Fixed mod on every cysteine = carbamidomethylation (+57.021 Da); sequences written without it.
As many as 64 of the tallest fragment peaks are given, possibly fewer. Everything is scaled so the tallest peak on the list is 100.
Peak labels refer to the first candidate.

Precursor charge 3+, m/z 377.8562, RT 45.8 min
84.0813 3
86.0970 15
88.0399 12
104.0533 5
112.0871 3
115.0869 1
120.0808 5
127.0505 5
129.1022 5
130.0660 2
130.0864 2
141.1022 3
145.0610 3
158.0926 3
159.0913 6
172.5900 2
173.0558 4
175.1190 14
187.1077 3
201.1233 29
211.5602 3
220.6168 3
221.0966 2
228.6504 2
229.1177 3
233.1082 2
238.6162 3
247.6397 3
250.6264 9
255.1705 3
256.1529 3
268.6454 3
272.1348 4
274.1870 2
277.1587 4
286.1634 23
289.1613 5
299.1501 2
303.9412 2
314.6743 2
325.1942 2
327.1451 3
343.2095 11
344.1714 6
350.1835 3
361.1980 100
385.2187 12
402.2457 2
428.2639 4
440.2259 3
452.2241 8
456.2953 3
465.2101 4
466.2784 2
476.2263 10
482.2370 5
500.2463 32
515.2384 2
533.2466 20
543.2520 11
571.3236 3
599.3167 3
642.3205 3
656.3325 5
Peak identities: 175.12 y1, 361.20 y2, 476.23 y3, 238.62 y3^2, 533.25 y4, 452.22 y7^2, 229.12 b2, 385.22 b3, 500.25 b4, 250.63 b4^2, 599.32 b5, 656.33 b6, 158.09 y1-17, 344.17 y2-17, 172.59 y2-17^2, 515.24 y4-18, 482.24 b4-18, 88.04 a1, 201.12 a2, 571.32 a5, 145.06 internal GD-28, 173.06 internal GD, 272.13 internal RD, 86.10 imm L/I, 112.09 imm R-17, 159.09 imm W
Top candidate: DLRDVGDWR 99%
Monoisotopic mass: 1130.5469 Da | Precursor mass error: -0.1 ppm | Intensity explained: 68% | From protein: Troponin I, fast skeletal muscle (Tnni2, P13412) | Protein positions: 154-162 | Species: Mus musculus

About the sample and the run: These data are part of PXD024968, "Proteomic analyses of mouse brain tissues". The sample under study is from Mus musculus. Enzyme: trypsin. Instrument used: Q Exactive HF. Fragmentation used: HCD.